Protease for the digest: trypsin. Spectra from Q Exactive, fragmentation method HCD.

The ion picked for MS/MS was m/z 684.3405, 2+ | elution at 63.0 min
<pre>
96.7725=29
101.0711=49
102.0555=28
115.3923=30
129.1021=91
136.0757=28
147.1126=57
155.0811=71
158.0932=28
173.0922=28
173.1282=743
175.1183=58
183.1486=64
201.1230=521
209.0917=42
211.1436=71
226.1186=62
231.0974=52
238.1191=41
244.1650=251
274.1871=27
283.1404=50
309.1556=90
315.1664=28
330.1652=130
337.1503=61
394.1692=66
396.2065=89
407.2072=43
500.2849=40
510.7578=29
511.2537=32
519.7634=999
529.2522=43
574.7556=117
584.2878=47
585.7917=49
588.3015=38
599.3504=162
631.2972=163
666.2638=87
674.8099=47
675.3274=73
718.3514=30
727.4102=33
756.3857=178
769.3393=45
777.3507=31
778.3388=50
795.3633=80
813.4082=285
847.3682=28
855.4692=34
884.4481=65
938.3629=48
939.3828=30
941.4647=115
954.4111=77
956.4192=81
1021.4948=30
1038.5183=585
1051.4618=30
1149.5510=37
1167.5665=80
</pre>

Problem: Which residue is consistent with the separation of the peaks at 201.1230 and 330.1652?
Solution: The observed gap, 129.0422, agrees with the residue mass of glutamate (E), 129.0426.

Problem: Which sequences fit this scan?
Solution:
* TVEPGAGPANTEPK - secure, 99%

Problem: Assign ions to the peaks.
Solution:
102.0555	immonium E
129.1021	y1-H2O
147.1126	y1
155.0811	PG internal
173.1282	a2
201.1230	b2
226.1186	PGA internal
231.0974	TE internal
244.1650	y2
283.1404	PAN internal
330.1652	b3
407.2072	y8++
510.7578	y11-H2O++
511.2537	y11-NH3++
519.7634	y11++
584.2878	y12++
588.3015	y5
756.3857	y7
813.4082	y8
884.4481	y9
941.4647	y10
1021.4948	y11-NH3
1038.5183	y11
1149.5510	y12-H2O
1167.5665	y12